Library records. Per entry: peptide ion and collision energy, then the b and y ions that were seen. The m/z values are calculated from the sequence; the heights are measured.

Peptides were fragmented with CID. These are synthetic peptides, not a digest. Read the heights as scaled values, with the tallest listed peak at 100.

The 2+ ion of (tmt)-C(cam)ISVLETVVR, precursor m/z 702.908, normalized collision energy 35
274.187	5	y2
358.719	1	y6^2
373.256	3	y3
390.201	63	b1
474.303	100	y4
503.285	35	b2
590.317	23	b3
603.346	12	y5
716.430	20	y6
802.469	42	b5
815.499	13	y7
902.531	72	y8
931.512	90	b6
1015.615	67	y9
1032.560	22	b7
1131.628	16	b8
1230.697	30	b9

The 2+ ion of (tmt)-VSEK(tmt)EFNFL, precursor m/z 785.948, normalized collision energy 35
329.239	9	b1
416.271	3	b2
451.789	5	b4^2
516.310	26	b5^2
540.282	1	y4
545.313	9	b3
589.845	12	b6^2
621.832	20	y8^2
646.866	100	b7^2
720.400	70	b8^2
902.571	2	b4
1026.582	11	y6
1031.614	4	b5
1155.625	3	y7
1178.682	2	b6
1242.657	18	y8
1292.725	1	b7

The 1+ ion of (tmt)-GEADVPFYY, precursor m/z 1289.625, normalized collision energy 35
416.234	6	b2
487.271	4	b3
589.266	2	y4
602.298	100	b4
701.367	70	b5
798.419	4	b6
945.488	16	b7
1108.551	29	b8

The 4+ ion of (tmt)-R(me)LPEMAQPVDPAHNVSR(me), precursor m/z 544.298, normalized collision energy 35
276.167	1	y2
305.716	1	b3^2
313.672	18	y5^2
349.191	2	y6^2
370.237	2	b4^2
375.235	3	y3
397.717	58	y7^2
435.757	1	b5^2
455.230	2	y8^2
471.276	3	b6^2
489.278	11	y4
513.371	2	b2
535.305	14	b7^2
553.291	2	y10^2
562.638	3	b13^3
583.831	1	b8^2
600.652	3	b14^3
626.337	8	y5
633.366	7	b9^2
662.686	1	b16^3
690.879	100	b10^2
697.374	2	y6
739.466	2	b4
774.924	8	b12^2
794.427	4	y7
909.454	2	y8
1069.603	3	b7